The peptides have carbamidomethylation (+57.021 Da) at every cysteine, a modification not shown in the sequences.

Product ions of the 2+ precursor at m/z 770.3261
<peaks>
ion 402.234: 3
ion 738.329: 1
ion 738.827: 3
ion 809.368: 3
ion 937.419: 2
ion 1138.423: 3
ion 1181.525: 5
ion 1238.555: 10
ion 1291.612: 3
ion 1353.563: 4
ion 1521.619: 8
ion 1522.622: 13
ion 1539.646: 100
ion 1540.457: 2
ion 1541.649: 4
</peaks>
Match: WDGPM(+15.99)QYEDPTGK (near certain, 99%)
Formula: C67H94N16O24S
Monoisotopic mass: 1538.6348 Da
Cleavages seen: 6 of 12
Precursor neutral mass: 1538.638 Da
Order taken from the database: P4-M5, Y7-D9, P10-K13
Assignments:
<peaks>
ion 402.234: 3 <y4>
ion 738.329: 1 <parent-CH4SO 2+>
ion 738.827: 3 <?>
ion 809.368: 3 <y7>
ion 937.419: 2 <y8>
ion 1138.423: 3 <b9>
ion 1181.525: 5 <y10>
ion 1238.555: 10 <y11>
ion 1291.612: 3 <?>
ion 1353.563: 4 <y12>
ion 1521.619: 8 <?>
ion 1522.622: 13 <?>
ion 1539.646: 100 <parent>
ion 1540.457: 2 <?>
ion 1541.649: 4 <?>
</peaks>

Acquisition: The sample analysed here came from Phytophthora nicotianae. Recorded for this sample: material: zoospore flagella membrane fraction; time: zoospore stage; medium: V8 liquid medium, then 2% water agar for 7 days, zoospores released in water; extract: membrane-enriched (Mem-PER), SDS-PAGE gel band in-gel tryptic digest. For digestion, trypsin was used. Source instrument: timsTOF Pro.